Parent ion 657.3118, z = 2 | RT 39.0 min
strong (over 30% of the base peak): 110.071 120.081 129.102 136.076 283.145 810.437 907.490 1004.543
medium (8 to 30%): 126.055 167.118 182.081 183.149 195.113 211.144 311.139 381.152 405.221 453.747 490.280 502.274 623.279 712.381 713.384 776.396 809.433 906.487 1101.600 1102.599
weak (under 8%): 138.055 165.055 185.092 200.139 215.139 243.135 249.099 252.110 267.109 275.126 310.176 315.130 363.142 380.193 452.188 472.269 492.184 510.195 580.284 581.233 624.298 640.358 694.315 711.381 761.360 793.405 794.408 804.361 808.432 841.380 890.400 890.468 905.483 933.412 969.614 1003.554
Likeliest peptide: YFLEHNEAKY
Match probability: 99%
Not ruled out: none close
Modified residues: none | Chemical formula: C62H84N14O18 | Calculated monoisotopic mass: 1312.6088 Da | Explained intensity: 30% | Protein's organism: Homo sapiens | Residues whose order the peaks leave open: Y1-F2
Peak assignments: 110.071 immonium H | 120.081 immonium F | 136.076 immonium Y | 182.081 y1+ | 283.145 a2+ | 310.176 y2+ | 311.139 b2+ | 315.130 internal NEA | 363.142 internal EHN-H2O | 380.193 internal LEH | 381.152 internal EHN | 452.188 internal HNEA | 510.195 internal EHNE | 624.298 y5+ | 761.360 y6+ | 804.361 b6+ | 890.400 y7+ | 933.412 b7+

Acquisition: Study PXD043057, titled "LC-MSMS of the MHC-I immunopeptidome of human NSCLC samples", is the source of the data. The sample was prepared from Homo sapiens. Sample conditions: material: lung tumor tissue; clinical group: non-small cell lung carcinoma; extract: MHC class I immunoprecipitation (W6/32), eluted peptides. Protease: none. Instrument of acquisition: orbitrap.